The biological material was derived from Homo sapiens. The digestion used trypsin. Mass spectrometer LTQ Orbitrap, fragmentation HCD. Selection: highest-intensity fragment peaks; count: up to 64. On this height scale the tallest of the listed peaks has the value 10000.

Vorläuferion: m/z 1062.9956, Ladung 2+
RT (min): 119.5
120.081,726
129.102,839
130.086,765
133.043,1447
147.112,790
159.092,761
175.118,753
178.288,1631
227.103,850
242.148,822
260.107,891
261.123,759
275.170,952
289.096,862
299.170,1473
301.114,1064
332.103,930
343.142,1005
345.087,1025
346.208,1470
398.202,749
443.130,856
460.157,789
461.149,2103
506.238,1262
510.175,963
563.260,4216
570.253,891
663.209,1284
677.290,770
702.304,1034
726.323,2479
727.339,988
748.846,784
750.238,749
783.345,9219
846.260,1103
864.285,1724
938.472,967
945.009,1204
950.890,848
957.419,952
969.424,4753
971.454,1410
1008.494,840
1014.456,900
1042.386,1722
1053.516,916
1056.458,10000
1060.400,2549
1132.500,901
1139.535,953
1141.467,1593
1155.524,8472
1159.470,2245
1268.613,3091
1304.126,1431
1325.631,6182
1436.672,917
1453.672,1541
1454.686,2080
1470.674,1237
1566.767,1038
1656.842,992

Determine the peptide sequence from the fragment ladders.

Precursor m/z 1062.9956, charge 2+, neutral mass 2123.977 Da.

y series, C-terminal residue first, counted from water plus a proton (19.018):
y1 147.112: +128.094 = K
y2 275.170: +128.058 = Q
y3 346.208: +71.038 = A
y4 506.238: +160.030 = C(+57.02)
y5 563.260: +57.022 = G
y6 726.323: +163.063 = Y
y7 783.345: +57.022 = G
y8 969.424: +186.079 = W
y9 1056.458: +87.034 = S
y10 1155.524: +99.066 = V
y11 1268.613: +113.089 = L/I
y12 1325.631: +57.018 = G
y13 1453.672: +128.041 = Q
y14 1566.767: +113.095 = L/I
From the final y ion to the whole peptide (MH+): 558.22 = a gap, left open

These steps get as far as {558.22}LQGLVSWGYGC[+57.0215]AQK, leaving the gaps open. Leu and Ile weigh the same, so both are written L.

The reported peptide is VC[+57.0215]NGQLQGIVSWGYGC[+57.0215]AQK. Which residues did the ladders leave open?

558.22 = VC[+57.0215]NGQ (calculated 558.222)
Calculated mass 2123.988 Da; observed 2123.977 Da.

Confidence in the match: 99%
Identified fragments: {"y(1)-H2O": 129.10, "y(1)-NH3": 130.09, "Imm-C(cam)": 133.04, "y(1)": 147.11, "Imm-W": 159.09, "QL internal": 242.15, "b(2)": 260.11, "y(2)": 275.17, "GC[+57.0215]A internal": 289.10, "GQL internal": 299.17, "C[+57.0215]NG internal": 332.10, "y(3)": 346.21, "C[+57.0215]NGQ internal": 460.16, "y(4)": 506.24, "y(5)": 563.26, "y(6)": 726.32, "y(13)++": 727.34, "y(7)": 783.35, "y(8)": 969.42, "y(9)": 1056.46, "y(10)": 1155.52, "y(11)": 1268.61, "y(12)": 1325.63, "y(13)-NH3": 1436.67, "y(13)": 1453.67, "y(13) M+1": 1454.69, "y(14)": 1566.77}